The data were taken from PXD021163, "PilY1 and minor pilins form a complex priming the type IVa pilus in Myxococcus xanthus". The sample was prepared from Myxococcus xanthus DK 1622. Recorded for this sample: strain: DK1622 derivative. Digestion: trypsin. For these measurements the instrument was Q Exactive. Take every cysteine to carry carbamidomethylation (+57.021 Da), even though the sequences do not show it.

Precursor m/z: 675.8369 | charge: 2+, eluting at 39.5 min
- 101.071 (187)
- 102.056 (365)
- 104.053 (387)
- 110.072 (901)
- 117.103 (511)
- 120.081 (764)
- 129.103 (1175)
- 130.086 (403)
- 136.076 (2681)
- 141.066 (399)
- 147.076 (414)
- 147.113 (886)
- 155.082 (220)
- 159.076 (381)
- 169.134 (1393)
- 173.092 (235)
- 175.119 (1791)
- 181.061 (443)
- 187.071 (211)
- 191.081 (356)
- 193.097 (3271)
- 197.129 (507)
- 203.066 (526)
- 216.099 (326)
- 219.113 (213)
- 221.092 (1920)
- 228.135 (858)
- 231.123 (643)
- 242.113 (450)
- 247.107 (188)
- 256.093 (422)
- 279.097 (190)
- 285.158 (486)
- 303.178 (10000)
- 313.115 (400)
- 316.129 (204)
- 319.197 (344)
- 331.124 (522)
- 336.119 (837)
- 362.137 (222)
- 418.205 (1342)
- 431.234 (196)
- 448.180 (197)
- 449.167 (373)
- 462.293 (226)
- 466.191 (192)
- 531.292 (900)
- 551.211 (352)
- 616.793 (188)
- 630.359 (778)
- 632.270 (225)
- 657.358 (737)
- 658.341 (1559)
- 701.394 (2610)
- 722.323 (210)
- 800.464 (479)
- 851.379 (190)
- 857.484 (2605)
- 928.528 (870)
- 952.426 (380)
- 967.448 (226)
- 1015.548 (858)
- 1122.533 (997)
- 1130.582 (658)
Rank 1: GYDSAGVAVLN[Deamidated]QR
Assignment confidence: 99%
Runners-up: -
Theoretical neutral mass: 1349.6575 Da; Mass error: +1.3 ppm; Share of listed intensity explained: 66%; Cleavages seen: 11 of 12; From protein: Glutamine--fructose-6-phosphate aminotransferase [isomerizing] (glmS, A0AAE6FX39); Residues: 28-40; Species: Myxococcus xanthus; Order taken from the database: G1-Y2
Marked peaks: y2 (303.178), a2 (193.097), imm. Y (136.076), y6 (701.394), y8 (857.484), b2 (221.092), y1 (175.119), y3 (418.205), y4 (531.292), y9 (928.528), internal-AGV (228.135), y10 (1015.548), b3 (336.119), y5 (630.359), y11 (1130.582), internal-DS (203.066), internal-DSAG (331.124), y7 (800.464), internal-SA-H2O (141.066), internal-SA (159.076), b6 (551.211), internal-SAG (216.099), b7-H2O (632.270), internal-YD (279.097), imm. Q (101.071)